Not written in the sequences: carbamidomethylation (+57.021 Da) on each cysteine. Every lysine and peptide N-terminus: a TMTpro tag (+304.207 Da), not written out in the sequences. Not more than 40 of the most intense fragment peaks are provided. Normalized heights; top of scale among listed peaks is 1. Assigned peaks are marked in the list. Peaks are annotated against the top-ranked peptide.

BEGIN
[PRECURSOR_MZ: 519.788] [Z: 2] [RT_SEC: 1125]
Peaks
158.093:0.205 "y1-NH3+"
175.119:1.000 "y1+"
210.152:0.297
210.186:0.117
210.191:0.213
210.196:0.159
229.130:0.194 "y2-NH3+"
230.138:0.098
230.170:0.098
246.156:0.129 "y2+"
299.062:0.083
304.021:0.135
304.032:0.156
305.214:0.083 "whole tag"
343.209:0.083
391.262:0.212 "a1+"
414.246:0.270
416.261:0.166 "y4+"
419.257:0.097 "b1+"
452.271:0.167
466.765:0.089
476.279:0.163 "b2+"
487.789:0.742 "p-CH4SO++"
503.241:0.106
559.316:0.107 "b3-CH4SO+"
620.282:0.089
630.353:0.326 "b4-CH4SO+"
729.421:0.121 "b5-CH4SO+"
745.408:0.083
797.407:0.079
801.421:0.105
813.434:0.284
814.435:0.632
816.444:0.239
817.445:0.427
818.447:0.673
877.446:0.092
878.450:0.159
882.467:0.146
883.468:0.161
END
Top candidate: NGM(ox)AVAR
Est. probability: 99%
PTMs: oxidation on M3; Cleavages seen: 5 of 6; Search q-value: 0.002; Protein: Cystathionine gamma-lyase (Cth, P18757); Taxon: Rattus norvegicus; Order not shown by the fragments: A4-V5

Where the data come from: Species of origin: Rattus norvegicus. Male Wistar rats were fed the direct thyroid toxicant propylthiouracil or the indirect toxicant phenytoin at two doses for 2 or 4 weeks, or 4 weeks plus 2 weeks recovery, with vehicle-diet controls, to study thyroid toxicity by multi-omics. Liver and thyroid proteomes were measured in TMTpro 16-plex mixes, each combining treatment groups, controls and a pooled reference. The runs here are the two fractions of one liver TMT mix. Proteolytic enzyme: trypsin. The mass spectrometer used was Q Exactive HF, with HCD as the fragmentation method.